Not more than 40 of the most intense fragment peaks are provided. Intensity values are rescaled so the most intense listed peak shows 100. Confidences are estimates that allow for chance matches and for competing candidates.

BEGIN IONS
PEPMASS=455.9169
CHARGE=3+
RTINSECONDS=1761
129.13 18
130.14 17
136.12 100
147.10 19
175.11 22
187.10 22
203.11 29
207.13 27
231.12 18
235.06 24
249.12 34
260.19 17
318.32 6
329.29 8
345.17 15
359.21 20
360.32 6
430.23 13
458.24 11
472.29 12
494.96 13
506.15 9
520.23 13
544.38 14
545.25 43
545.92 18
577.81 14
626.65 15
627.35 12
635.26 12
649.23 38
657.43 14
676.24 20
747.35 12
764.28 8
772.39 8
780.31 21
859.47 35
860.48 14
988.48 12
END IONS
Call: LYTESDLQRLK
Estimated confidence: 0.99
Alternatives: n/a
PTMs: none
Bond coverage: 8 of 10
Neutral mass: 1364.729 Da
Labelled peaks: imm Y (136.12), y9++ (545.25), y7 (859.47), a2 (249.12), y1 (147.10), y1-H2O (129.13), y2 (260.19), y5 (657.43), y7 M+1 (860.48), y4 (544.38), y7++ (430.23), y8++ (494.96), y8 (988.48), y5++ (329.29), y6 (772.39)

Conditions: Protease used: trypsin. Spectra were acquired by HCD fragmentation; the instrument was Orbitrap Fusion. Fragment m/z values are accurate only to about 0.5.